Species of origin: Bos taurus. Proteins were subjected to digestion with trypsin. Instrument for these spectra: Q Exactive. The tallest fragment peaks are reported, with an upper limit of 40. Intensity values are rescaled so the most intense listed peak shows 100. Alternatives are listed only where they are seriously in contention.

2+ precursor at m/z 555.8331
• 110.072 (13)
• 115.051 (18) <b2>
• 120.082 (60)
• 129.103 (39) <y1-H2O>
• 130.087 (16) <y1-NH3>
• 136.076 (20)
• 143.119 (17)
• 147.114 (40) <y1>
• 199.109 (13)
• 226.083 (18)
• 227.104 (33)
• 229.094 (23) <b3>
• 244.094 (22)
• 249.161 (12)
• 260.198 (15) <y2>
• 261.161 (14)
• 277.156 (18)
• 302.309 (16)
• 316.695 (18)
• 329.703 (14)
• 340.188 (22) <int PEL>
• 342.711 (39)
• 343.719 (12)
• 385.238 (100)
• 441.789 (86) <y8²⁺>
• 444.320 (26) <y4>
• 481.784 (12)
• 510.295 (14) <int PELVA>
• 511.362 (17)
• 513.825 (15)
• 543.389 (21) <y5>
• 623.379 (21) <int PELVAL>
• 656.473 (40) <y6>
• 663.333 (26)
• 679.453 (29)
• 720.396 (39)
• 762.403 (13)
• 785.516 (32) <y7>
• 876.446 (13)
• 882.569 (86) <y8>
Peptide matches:
- GGNPELVALIK: 99%
PTMs: none | Elemental formula: C50H87N13O15 | Calculated mass: 1109.6445 Da | Share of listed intensity explained: 45% | Protein: Geranylgeranyl pyrophosphate synthase (GGPS1, P56966) | Location: 279-289 | Taxon: Bos taurus | Observed mass: 1109.652 Da